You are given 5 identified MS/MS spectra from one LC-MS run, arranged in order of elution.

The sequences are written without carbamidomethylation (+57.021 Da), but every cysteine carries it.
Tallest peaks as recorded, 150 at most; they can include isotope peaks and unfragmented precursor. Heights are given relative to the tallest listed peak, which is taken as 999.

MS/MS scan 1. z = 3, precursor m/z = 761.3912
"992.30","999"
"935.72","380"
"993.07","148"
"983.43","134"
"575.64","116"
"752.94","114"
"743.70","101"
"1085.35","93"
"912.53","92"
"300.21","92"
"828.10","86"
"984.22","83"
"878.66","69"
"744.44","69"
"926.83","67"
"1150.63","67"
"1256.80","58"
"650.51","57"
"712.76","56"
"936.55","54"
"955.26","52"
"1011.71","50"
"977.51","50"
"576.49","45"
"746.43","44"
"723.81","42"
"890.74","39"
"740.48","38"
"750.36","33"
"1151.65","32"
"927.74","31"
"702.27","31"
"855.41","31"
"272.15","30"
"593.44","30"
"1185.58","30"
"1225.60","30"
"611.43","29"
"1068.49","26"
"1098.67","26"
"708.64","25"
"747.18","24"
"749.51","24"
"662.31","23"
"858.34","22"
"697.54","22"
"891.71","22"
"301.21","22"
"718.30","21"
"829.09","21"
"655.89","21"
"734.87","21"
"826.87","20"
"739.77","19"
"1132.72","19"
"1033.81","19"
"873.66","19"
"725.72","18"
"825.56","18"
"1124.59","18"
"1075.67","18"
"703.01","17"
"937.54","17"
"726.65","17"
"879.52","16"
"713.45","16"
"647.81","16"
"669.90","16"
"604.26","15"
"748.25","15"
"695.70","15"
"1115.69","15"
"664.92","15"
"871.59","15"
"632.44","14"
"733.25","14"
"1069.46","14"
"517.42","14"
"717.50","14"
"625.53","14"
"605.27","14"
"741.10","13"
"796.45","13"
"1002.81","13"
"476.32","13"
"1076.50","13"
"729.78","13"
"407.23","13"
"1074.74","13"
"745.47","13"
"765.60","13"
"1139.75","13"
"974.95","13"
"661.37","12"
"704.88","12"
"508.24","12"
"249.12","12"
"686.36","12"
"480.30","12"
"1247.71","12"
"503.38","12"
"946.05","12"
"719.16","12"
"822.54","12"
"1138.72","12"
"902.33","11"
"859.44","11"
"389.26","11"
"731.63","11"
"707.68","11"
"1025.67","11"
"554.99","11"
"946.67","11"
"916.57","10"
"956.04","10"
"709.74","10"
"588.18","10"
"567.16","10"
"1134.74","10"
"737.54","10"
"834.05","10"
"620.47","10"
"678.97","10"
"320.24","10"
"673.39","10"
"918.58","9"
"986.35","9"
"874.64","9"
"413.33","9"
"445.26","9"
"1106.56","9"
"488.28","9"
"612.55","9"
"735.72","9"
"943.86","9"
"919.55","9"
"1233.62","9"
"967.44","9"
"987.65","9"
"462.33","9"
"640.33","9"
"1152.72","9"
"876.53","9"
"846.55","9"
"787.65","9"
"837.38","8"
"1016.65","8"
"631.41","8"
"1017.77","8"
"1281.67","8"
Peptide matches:
1. IWINTYNQVPEGAPFGGYKK: secure
Fragment assignments: 272.15 is a2, 300.21 is b2, 575.64 is y11^2+, 734.87 is b13-H2O^2+, 743.70 is b13^2+, 746.43 is y14^2+, 828.10 is y15^2+, 878.66 is y16^2+, 935.72 is y17^2+, 983.43 is y18-H2O^2+ or y18-NH3^2+, 992.30 is y18^2+, 1068.49 is b19^2+, 1085.35 is y19^2+, 1150.63 is y11, 1151.65 is y11 M+1

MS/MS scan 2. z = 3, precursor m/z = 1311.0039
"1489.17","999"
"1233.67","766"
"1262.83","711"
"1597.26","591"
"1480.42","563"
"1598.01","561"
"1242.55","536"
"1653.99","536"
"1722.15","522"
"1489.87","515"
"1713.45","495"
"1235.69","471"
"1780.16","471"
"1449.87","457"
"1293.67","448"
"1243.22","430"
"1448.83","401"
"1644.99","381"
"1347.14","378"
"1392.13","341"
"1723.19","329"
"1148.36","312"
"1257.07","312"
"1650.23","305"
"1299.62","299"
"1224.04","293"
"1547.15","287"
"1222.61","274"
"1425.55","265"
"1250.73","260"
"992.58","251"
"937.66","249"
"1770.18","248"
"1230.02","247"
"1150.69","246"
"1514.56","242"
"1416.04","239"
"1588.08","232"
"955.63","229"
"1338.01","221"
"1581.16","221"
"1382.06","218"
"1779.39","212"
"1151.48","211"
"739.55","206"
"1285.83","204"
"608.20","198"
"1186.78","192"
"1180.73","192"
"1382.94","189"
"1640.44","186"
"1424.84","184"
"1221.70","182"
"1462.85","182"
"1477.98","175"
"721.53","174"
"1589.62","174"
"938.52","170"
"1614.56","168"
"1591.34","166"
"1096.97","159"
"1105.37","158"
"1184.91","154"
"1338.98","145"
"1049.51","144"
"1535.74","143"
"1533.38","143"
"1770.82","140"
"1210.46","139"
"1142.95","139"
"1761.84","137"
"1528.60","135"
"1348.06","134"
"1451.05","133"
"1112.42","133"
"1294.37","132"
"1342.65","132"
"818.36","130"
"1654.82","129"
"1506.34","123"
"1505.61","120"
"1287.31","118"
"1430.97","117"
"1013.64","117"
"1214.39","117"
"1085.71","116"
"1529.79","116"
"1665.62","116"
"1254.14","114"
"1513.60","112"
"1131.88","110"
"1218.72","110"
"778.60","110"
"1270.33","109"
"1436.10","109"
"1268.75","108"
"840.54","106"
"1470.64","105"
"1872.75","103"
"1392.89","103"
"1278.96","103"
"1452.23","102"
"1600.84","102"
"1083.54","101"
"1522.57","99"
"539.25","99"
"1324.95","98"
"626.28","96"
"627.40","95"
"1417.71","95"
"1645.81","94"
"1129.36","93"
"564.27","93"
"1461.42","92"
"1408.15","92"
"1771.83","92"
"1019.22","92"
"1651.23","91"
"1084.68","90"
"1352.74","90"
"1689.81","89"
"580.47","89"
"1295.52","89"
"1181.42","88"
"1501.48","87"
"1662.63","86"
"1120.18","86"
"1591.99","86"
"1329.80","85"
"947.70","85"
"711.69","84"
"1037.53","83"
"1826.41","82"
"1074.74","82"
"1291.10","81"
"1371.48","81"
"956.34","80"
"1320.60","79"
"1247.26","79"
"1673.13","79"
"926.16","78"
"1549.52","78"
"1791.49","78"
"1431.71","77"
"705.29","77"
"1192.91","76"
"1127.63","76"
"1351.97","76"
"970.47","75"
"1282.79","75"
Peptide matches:
1. EVFIHLTDKSETIRPELSNASDKVASASSLSQDEVK: probable
Fragment assignments: 626.28 is b5, 705.29 is y6, 739.55 is b6, 818.36 is y7, 840.54 is b7, 955.63 is b8, 992.58 is y9, 1131.88 is y22^2+, 1148.36 is y32^3+ or b32^3+, 1150.69 is y11, 1184.91 is b21^2+, 1221.70 is y12, 1242.55 is b22^2+, 1282.79 is b11-NH3, 1299.62 is b11, 1320.60 is y13, 1424.84 is y27^2+, 1431.71 is y14-NH3, 1448.83 is y14, 1470.64 is b27^2+, 1489.17 is y28^2+, 1597.26 is y30^2+, 1722.15 is y32^2+ or y17

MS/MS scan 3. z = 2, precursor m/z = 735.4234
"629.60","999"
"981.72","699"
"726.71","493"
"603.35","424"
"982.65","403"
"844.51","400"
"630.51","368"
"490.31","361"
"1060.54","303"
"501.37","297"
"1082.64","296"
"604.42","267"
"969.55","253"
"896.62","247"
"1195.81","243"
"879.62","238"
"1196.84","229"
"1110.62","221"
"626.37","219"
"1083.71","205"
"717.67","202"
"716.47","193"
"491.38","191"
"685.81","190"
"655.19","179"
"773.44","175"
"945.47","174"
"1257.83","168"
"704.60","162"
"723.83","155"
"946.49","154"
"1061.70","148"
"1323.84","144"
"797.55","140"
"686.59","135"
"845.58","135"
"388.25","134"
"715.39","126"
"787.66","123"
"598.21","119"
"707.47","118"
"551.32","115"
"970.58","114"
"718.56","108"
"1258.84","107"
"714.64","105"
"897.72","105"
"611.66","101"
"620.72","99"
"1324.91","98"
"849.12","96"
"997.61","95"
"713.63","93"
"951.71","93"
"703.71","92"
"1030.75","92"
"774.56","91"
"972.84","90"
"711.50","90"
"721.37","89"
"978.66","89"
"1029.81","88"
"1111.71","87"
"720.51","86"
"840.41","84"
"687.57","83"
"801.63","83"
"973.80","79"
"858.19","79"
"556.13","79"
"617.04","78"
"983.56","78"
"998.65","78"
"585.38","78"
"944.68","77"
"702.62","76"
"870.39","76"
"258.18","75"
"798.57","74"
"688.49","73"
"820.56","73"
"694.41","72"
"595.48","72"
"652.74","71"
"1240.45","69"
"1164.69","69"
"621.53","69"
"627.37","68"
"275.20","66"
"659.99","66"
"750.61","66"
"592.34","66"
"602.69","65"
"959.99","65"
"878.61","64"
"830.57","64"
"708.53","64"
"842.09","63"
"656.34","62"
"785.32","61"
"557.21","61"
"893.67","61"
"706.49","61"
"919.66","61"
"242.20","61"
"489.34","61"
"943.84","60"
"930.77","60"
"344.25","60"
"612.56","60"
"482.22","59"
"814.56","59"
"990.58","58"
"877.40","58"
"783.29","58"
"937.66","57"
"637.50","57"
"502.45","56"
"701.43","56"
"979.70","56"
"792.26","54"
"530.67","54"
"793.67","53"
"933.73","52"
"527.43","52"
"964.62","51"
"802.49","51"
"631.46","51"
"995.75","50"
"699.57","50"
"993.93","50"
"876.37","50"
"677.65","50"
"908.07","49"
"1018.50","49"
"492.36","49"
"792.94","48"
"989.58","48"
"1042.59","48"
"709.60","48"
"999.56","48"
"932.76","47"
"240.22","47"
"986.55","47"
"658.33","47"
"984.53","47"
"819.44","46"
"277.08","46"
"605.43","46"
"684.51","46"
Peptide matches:
1. VLFEHLTEIIQK: secure
Fragment assignments: 258.18 is y2-NH3, 275.20 is y2, 388.25 is y3, 489.34 is b4, 501.37 is y4, 502.45 is y4 M+1, 626.37 is b5, 627.37 is b5 M+1, 629.60 is y10^2+, 711.50 is a6, 721.37 is b6-H2O, 726.71 is precursor-H2O^2+, 840.41 is b7, 844.51 is y7, 845.58 is y7 M+1, 964.62 is y8-NH3, 969.55 is b8, 970.58 is b8 M+1, 981.72 is y8, 982.65 is y8 M+1, 1082.64 is b9, 1083.71 is b9 M+1, 1110.62 is y9, 1111.71 is y9 M+1, 1195.81 is b10, 1196.84 is b10 M+1, 1257.83 is y10, 1258.84 is y10 M+1, 1323.84 is b11, 1324.91 is b11 M+1

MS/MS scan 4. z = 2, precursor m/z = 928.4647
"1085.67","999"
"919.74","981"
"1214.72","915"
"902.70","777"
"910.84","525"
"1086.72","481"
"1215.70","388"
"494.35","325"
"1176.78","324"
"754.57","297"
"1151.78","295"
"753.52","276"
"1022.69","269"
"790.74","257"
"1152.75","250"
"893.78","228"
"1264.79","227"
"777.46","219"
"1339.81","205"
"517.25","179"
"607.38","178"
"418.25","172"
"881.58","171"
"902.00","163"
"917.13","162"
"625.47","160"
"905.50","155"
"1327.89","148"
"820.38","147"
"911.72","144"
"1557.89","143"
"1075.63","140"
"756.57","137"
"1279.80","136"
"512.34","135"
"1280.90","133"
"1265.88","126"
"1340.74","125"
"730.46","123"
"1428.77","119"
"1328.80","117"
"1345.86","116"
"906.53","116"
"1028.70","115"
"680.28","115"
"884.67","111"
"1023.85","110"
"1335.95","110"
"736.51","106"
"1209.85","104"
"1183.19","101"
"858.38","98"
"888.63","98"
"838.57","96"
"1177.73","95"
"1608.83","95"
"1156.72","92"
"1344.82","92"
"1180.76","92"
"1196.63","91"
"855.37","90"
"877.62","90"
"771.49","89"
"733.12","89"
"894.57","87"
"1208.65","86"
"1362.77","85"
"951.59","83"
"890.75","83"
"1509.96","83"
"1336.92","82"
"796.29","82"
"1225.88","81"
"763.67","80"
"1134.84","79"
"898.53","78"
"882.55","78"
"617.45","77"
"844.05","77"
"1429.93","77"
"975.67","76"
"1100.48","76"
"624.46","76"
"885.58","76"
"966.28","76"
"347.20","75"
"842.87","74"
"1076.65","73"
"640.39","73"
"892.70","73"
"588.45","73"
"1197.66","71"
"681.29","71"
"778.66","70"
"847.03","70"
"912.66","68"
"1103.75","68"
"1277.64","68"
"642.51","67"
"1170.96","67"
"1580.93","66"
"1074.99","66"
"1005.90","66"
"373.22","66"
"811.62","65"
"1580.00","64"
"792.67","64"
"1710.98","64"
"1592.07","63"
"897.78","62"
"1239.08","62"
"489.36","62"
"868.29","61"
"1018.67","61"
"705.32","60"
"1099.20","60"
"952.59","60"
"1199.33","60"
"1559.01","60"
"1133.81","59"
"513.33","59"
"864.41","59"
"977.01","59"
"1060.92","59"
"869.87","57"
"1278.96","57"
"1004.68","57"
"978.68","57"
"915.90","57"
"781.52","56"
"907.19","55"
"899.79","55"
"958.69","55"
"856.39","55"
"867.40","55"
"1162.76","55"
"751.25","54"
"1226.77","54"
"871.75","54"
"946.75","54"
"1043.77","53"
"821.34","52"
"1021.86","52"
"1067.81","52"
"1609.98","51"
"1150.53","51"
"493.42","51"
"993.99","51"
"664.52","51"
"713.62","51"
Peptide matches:
1. QGIETIEGFQQMFVTK: secure
Fragment assignments: 494.35 is y4, 512.34 is b5-NH3, 513.33 is b5-NH3 M+1, 607.38 is y5-H2O, 624.46 is b6-H2O, 625.47 is y5, 642.51 is b6, 736.51 is y6-NH3, 753.52 is y6 or b7-H2O, 771.49 is b7, 881.58 is y7, 882.55 is y7 M+1, 919.74 is precursor-H2O^2+, 975.67 is b9, 1028.70 is y8, 1075.63 is a10, 1085.67 is y9, 1086.72 is y9 M+1, 1103.75 is b10, 1196.63 is y10-H2O, 1214.72 is y10, 1215.70 is y10 M+1, 1327.89 is y11, 1328.80 is y11 M+1, 1344.82 is b12-H2O, 1362.77 is b12, 1428.77 is y12, 1429.93 is y12 M+1, 1557.89 is y13, 1559.01 is y13 M+1, 1608.83 is b14, 1609.98 is b14 M+1, 1710.98 is y15-NH3

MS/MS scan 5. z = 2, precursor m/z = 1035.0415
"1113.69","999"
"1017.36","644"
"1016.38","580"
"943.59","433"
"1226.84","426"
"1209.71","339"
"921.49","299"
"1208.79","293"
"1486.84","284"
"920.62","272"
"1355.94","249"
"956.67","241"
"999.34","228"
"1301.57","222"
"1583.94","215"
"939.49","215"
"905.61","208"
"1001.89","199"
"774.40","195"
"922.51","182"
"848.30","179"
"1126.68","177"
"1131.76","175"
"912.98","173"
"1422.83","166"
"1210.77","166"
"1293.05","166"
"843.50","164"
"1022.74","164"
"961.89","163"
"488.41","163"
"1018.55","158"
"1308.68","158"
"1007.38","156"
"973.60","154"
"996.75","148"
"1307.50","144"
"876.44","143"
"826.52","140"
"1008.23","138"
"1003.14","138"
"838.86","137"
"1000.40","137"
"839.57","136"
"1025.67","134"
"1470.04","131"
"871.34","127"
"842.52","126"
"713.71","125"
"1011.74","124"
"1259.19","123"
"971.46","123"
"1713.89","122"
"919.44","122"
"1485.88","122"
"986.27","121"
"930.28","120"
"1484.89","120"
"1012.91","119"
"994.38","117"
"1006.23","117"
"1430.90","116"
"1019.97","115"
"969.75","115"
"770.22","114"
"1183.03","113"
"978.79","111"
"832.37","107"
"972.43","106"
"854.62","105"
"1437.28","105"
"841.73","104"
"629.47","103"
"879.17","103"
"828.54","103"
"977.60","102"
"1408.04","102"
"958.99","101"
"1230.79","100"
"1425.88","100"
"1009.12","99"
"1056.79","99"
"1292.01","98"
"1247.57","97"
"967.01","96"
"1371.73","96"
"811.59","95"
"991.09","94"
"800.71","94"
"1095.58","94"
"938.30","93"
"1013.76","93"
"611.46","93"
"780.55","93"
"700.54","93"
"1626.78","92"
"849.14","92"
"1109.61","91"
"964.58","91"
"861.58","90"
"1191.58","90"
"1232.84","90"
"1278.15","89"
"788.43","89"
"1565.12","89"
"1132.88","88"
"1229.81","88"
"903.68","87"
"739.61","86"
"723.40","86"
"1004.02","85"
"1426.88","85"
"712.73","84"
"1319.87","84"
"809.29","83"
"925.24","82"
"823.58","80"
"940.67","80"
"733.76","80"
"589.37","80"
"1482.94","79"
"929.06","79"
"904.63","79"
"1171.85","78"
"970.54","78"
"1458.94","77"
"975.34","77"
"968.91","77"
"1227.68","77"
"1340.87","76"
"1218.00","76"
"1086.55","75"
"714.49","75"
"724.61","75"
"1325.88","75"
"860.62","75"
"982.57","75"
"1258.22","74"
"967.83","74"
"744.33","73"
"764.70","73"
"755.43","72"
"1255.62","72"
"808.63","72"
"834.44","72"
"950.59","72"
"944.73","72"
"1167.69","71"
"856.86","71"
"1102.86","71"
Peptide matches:
1. INEENNELGIDQLVDIIK: secure
Fragment assignments: 488.41 is y4, 700.54 is y6, 826.52 is b7-NH3, 828.54 is y7, 843.50 is b7, 939.49 is b8-NH3, 940.67 is b8-NH3 M+1, 943.59 is y8, 944.73 is y8 M+1, 956.67 is b8, 978.79 is y17^2+, 1056.79 is y9, 1109.61 is b10-NH3, 1113.69 is y10, 1126.68 is b10, 1209.71 is y11-NH3, 1210.77 is y11-NH3 M+1, 1226.84 is y11, 1227.68 is y11 M+1, 1355.94 is y12, 1470.04 is y13, 1482.94 is b13, 1583.94 is y14

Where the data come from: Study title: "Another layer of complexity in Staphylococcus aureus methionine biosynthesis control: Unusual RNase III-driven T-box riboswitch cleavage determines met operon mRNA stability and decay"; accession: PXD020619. Species of origin: Staphylococcus aureus subsp. aureus str. Newman. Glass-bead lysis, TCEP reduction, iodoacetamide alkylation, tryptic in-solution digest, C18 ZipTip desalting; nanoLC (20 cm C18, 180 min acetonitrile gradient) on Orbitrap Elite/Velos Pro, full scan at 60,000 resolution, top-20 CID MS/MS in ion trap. Recorded for this sample: strain: Newman; material: cells; medium: chemically defined medium without methionine; treatment: methionine addition after methionine deprivation; dose: 10 mM methionine; time: 240 min after methionine addition; method: Orbitrap Elite, label-free. Peptides were generated by digestion with trypsin. MS/MS fragmentation: CID. Expect fragment mass errors of up to 0.5 m/z.